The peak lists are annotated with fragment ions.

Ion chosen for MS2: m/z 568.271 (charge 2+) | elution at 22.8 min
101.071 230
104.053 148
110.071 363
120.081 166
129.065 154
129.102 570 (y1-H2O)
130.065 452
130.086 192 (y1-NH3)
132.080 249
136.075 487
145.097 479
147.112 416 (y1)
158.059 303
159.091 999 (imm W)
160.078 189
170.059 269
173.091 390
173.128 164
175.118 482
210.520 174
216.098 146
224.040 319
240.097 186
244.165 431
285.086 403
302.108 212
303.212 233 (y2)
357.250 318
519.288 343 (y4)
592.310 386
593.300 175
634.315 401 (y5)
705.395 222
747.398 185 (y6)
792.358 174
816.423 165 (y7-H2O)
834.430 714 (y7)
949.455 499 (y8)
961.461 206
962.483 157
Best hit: WDSLDTDRK
Match confidence: 99%
Theoretical neutral mass: 1134.5306 Da
Share of listed intensity explained: 37%
Bond coverage: 7 of 8
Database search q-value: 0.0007
Neutral mass: 1134.527 Da
Order taken from the database: T6-D7

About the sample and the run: Proteins were subjected to digestion with trypsin. What were the spectra measured on? Q Exactive HF.